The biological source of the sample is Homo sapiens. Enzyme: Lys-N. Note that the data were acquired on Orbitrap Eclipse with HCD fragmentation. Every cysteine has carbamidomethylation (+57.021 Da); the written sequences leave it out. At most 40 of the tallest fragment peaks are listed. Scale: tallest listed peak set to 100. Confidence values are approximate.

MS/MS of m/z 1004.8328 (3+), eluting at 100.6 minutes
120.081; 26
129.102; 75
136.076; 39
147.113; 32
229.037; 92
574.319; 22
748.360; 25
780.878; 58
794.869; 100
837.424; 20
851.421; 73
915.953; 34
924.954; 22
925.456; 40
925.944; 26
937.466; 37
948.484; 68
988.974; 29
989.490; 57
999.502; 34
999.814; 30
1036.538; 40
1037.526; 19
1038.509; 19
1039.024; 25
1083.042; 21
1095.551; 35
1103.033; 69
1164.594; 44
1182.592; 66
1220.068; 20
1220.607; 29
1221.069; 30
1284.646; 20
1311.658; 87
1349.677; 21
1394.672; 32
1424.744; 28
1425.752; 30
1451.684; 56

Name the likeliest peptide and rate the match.
[Acetyl]-SYDRAITVFSPDGHLFQVEYAQEAVK [99%]

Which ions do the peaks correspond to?
F immonium (120.081), y1-H2O+ (129.102), Y immonium (136.076), y1+ (147.113), y5+ (574.319), b6+ (748.360), b14++ (794.869), b15++ (851.421), y16++ (915.953), b16++ (924.954), b16++ isotope (925.456), y8+ (937.466), b8+ (948.484), b17++ (988.974), y9+ (1036.538), b18++ (1038.509), b9+ (1095.551), b19++ (1103.033), y10+ (1164.594), b10+ (1182.592), b21++ (1220.068), y11+ (1311.658), b12+ (1394.672), y12+ (1424.744), y12+ isotope (1425.752), b13+ (1451.684)

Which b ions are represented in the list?
b6, b8, b9, b10, b12, b13, b14, b15, b16, b17, b18, b19 and b21.

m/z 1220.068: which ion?
m/z 1220.068 corresponds to b21++, i.e. the first 21 residues (SYDRAITVFSPDGHLFQVEYA), charge 2+.

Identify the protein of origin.
Proteasome subunit alpha type-7 (PSMA7, O14818), residues 2 to 27.